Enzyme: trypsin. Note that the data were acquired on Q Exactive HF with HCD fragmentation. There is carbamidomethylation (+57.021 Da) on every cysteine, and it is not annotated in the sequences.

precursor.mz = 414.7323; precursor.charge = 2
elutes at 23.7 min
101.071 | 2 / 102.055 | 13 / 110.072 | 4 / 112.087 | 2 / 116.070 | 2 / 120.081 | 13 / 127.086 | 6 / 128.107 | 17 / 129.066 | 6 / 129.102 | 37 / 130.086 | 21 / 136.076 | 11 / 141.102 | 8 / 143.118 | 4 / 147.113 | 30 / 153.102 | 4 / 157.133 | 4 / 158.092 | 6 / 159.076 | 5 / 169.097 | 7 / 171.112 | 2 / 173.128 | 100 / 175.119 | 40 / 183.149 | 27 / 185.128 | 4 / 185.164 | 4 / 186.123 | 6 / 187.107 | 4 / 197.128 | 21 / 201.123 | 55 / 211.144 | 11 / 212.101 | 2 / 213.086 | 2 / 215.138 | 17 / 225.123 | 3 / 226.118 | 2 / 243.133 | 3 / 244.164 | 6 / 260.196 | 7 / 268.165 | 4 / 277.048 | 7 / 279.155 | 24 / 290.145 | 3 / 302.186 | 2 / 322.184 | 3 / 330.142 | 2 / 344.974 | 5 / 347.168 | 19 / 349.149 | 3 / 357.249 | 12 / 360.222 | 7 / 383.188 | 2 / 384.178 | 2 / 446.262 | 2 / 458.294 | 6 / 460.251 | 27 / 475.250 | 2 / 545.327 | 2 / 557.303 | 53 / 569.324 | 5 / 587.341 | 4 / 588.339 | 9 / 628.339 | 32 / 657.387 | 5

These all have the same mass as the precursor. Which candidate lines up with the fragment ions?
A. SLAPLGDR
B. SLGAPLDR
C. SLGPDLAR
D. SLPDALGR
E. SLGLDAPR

Answer: A
The b and y ions that match come to 8 for A, 4 for B, 3 for C, 3 for D and 4 for E.

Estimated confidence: 0.99
Ion assignments:
  173.128 a2
  201.123 b2
  557.303 y5
  175.119 y1
  628.339 y6
  460.251 y4
  183.149 internal PL-CO
  279.155 y5²⁺
  347.168 y3
  211.144 internal PL
  141.102 internal AP-CO
  169.097 internal AP
  158.092 y1-NH3
  244.164 a3
  268.165 internal PLG
  143.118 internal LG-CO
  157.133 internal LA-CO
  185.128 internal LA
  290.145 y2
  330.142 y3-NH3
  171.112 internal LG
  112.087 R-NH3 immonium